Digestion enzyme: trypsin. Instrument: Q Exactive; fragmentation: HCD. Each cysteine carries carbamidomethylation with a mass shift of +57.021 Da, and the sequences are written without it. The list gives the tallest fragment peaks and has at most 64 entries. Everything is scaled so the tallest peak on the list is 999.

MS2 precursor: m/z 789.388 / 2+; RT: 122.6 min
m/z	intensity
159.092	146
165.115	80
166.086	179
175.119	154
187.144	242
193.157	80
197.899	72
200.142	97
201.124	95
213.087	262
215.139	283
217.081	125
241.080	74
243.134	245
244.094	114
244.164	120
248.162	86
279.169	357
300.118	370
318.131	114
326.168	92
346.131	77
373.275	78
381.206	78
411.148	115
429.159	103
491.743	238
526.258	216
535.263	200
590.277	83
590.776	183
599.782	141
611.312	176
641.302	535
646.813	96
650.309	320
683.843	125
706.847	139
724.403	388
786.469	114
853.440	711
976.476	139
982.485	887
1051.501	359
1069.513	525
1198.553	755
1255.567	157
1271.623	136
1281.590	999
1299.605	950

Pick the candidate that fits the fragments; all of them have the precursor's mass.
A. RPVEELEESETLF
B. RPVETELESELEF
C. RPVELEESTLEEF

(A)

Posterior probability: 99%
Fragment annotation: 166.086: y1, 279.169: y2, 611.312: b5, 724.403: b6, 853.440: b7, 982.485: b8, 491.743: b8 2+, 1069.513: b9, 535.263: b9 2+, 1198.553: b10, 599.782: b10 2+, 1299.605: b11, 650.309: b11 2+, 706.847: b12 2+, 1051.501: b9-H2O, 526.258: b9-H2O 2+, 590.776: b10-H2O 2+, 1281.590: b11-H2O, 641.302: b11-H2O 2+, 187.144: int TL-CO, 215.139: int TL, 217.081: int ES, 243.134: int EL, 300.118: int SET-H2O, 318.131: int SET, 326.168: int PVE